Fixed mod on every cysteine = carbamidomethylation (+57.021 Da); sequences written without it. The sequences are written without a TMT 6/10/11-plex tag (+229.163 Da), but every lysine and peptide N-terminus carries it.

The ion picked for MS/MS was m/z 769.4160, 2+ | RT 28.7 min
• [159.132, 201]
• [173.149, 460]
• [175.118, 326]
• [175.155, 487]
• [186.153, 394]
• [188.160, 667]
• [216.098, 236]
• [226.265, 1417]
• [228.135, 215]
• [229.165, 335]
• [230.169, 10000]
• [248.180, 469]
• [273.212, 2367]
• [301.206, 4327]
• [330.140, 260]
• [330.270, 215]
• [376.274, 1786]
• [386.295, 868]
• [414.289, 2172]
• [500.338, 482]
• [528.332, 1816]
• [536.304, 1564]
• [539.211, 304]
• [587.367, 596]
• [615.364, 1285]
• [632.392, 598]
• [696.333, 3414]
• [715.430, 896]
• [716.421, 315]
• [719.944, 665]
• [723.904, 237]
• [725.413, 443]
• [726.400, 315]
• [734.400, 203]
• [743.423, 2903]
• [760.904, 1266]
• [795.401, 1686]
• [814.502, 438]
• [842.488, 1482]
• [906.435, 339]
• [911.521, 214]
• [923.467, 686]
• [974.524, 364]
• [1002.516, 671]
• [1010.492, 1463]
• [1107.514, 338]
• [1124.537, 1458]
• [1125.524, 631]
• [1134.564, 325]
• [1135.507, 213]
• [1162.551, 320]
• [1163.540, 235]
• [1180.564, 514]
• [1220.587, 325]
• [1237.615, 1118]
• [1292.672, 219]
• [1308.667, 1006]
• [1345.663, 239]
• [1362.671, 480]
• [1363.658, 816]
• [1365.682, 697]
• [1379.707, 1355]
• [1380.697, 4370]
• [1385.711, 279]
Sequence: ALNSQVCCK
Estimated confidence: confident
Mods: only the fixed ones; Monoisotopic mass: 1536.8158 Da; Precursor error: +1.1 ppm; Share of listed intensity explained: 71%; Bonds covered: 8 of 8; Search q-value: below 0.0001; Neutral mass: 1536.817 Da; Residues the ladder does not order: none
Assigned peaks:
int SQ: 216.098
int LN: 228.135
tag ion: 230.169
a1: 273.212
b1: 301.206
int NSQ: 330.140
y1: 376.274
a2: 386.295
b2: 414.289
a3: 500.338
b3: 528.332
y2: 536.304
a4: 587.367
b4: 615.364
y3: 696.333
a5: 715.430
b5-H2O: 725.413
b5-NH3: 726.400
b5: 743.423
precursor-NH3++: 760.904
y4: 795.401
b6: 842.488
y5-NH3: 906.435
y5: 923.467
a7: 974.524
b7: 1002.516
y6: 1010.492
y7-NH3: 1107.514
y7: 1124.537
b8: 1162.551
y8-NH3: 1220.587
y8: 1237.615

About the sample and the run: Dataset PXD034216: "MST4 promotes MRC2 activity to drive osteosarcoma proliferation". The sample is from Homo sapiens. The study examines how the kinase MST4 drives osteosarcoma cell proliferation. SaOS-2 osteosarcoma cells overexpressing MST4 were compared with empty-vector control cells (three dish replicates each) by TMT-labelled quantitative proteomics, with follow-up PRM validation and siRNA knockdown of candidate proteins. Recorded for this sample: strain: SaOS-2; material: osteosarcoma cells; tmt mix: MST4 overexpression and empty vector control, three replicates each. Enzyme used for proteolysis: trypsin. Fragmentation: HCD; instrument: Orbitrap Fusion.